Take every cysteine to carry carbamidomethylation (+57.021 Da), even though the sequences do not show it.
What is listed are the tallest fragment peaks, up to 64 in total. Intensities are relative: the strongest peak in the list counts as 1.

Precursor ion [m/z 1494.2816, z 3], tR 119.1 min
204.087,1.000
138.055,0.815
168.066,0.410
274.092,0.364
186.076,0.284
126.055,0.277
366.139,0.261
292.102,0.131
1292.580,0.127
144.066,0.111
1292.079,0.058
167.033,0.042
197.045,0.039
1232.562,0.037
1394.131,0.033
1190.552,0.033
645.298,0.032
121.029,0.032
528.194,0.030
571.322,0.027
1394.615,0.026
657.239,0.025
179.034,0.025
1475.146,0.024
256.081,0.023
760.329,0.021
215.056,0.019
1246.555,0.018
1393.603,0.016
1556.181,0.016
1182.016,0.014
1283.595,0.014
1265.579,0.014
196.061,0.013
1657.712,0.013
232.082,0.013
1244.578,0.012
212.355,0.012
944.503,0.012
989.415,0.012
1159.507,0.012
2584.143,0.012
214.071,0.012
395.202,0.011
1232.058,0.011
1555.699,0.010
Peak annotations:
y3+ +GYR 395.202
y5+ +SY 645.298
y6+ +D 760.329
y8+ +ND 989.415
y10+ +GL 1159.507
y11+ +S 1246.555
HexNAc fragment oxonium 138.055
HexNAc fragment oxonium 144.066
HexNAc-2H2O oxonium 168.066
HexNAc-H2O oxonium 186.076
HexNAc oxonium 204.087
NeuAc-H2O oxonium 274.092
NeuAc oxonium 292.102
HexHexNAc oxonium 366.139
Hex2HexNAc oxonium 528.194
HexHexNAcNeuAc oxonium 657.239
Y0++ 1190.552
Y1++ 1292.079
Y2++ 1393.603
Y4++ 1555.699
Y1++ isotope 1292.580
Proposed peptide: FKLDWLGNCSGLNDDSYGYR, glycosylated (about 2101 Da of glycan, composition uncertain)
Est. probability: 90%
Runners-up: none
Measured neutral mass: 4479.823 Da

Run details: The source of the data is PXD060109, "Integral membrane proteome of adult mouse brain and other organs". Species of origin: Mus musculus. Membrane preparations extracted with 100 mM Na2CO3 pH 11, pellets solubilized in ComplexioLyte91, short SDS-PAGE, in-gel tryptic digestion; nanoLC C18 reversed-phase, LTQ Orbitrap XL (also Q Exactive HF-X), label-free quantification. Sample conditions: genotype: wild type; material: forebrain; extract: integral membrane fraction (carbonate-extracted); time: adult. Digest: trypsin.